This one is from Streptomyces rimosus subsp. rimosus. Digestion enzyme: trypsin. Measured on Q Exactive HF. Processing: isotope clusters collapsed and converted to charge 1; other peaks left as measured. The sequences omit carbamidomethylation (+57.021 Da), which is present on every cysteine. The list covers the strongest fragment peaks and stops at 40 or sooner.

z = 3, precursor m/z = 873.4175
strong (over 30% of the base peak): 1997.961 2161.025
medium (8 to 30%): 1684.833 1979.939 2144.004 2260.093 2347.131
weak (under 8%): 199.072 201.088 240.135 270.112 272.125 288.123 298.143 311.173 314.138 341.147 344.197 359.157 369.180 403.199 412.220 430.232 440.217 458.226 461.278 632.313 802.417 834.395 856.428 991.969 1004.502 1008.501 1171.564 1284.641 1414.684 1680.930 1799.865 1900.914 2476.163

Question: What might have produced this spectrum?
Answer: AAESVYPTDNRPQNAMAGIGQASNR
Confidence: 0.99

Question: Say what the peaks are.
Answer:
ion	m/z
y6+	632.313
y8+	802.417
y10+	1004.502
y14+	1414.684
y16+	1684.833
y17+	1799.865
y18+	1900.914
y19+	1997.961
y20+	2161.025
y21+	2260.093
y22+	2347.131
y23+	2476.163
b3+	272.125
b4+	359.157
b5+	458.226
y9-NH3+	856.428
y12-H2O+	1171.564
y19-H2O+	1979.939
y20-NH3+	2144.004
b4-H2O+	341.147
b5-H2O+	440.217
a5+	430.232
int. AE	201.088